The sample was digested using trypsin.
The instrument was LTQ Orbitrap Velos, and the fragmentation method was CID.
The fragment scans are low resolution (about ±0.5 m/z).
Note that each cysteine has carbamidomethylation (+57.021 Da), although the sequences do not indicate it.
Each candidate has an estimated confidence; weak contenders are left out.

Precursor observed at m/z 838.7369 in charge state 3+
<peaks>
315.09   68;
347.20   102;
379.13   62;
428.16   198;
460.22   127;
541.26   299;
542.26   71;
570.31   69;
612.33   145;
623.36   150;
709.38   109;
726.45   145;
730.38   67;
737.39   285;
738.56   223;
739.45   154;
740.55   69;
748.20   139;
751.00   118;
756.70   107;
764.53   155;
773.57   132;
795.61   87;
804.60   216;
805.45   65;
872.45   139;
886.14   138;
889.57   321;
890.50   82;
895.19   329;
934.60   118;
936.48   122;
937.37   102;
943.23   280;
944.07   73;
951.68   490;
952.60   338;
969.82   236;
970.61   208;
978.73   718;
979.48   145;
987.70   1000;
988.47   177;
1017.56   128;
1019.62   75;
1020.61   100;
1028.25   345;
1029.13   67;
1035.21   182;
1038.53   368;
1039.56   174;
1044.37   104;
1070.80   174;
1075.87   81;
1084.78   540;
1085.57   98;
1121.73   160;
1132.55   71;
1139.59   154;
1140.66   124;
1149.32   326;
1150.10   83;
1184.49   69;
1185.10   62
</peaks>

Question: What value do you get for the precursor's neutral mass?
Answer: 2513.189 Da. Working: subtract the proton mass 1.00728 from the m/z, then multiply by 3.

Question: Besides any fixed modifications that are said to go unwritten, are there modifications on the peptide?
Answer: No modification to report.

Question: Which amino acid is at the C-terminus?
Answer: Lysine [K].

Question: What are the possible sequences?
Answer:
1. IDQAIANYQDDQTSLTNYLEAK (confident, 99%)

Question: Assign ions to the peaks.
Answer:
| m/z | ion |
|---|---|
| 347.20 | y3 |
| 428.16 | b4 |
| 460.22 | y4 |
| 541.26 | b5 |
| 542.26 | b5 isotope |
| 570.31 | y10(2+) |
| 612.33 | b6 |
| 623.36 | y5 |
| 709.38 | b7-NH3 |
| 726.45 | b7 |
| 737.39 | y6 |
| 773.57 | b14-H2O(2+) |
| 872.45 | b8-NH3 |
| 889.57 | b16(2+) |
| 895.19 | y15(2+) |
| 951.68 | y8 or y16(2+) |
| 987.70 | y17(2+) |
| 1017.56 | b9 |
| 1028.25 | b18(2+) |
| 1038.53 | y9 |
| 1039.56 | y9 isotope |
| 1084.78 | b19(2+) |
| 1132.55 | b10 |
| 1139.59 | y10 |
| 1140.66 | y10 isotope |
| 1149.32 | b20(2+) |
| 1184.49 | b21(2+) |